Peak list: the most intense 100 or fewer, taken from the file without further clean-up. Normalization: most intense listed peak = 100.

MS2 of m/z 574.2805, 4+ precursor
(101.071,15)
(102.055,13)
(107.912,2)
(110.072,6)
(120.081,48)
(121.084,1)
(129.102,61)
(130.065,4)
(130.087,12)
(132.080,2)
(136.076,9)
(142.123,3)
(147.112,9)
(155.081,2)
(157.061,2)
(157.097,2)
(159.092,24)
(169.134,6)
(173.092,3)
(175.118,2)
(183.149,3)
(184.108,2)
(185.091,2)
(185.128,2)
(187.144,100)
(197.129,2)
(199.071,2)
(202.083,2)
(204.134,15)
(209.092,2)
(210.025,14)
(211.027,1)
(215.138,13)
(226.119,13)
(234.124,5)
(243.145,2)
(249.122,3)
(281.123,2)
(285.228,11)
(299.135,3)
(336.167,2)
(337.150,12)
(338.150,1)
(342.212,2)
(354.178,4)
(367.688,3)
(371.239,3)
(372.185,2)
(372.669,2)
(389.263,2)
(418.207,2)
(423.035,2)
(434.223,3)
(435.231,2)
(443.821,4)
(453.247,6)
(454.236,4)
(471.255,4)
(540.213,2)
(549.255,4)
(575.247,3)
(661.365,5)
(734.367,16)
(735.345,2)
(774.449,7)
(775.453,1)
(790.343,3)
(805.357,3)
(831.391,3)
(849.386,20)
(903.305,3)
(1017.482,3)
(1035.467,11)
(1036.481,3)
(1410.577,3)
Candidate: TLENKVPSNFEWN[Deamidated]GKDTEGK, probability 90%
Modified residues: deamidation on N13
Elemental formula: C100H152N26O36
Matched intensity: 68%
Peak identities:
immonium E	102.055
immonium F	120.081
immonium F isotope	121.084
y1-H2O	129.102
y1-NH3	130.087
y1	147.112
PS-CO internal	157.097
immonium W	159.092
PS internal	185.091
a2	187.144
b2-H2O	197.129
SN internal	202.083
y2	204.134
b2	215.138
NK internal	243.145
PSN-H2O internal	281.123
PSN internal	299.135
NKV internal	342.212
ENK-H2O internal	354.178
y7++	367.688
ENK internal	372.185
y4	434.223
y4 isotope	435.231
ENKV internal	471.255
y5	549.255
PSNFE internal	575.247
y7	734.367
y14++	805.357
y8	849.386
y9	1035.467

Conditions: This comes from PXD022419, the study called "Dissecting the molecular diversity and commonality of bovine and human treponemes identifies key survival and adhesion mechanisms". Sample details: material: cell pellet. Cleaved with trypsin. Which instrument? Q Exactive.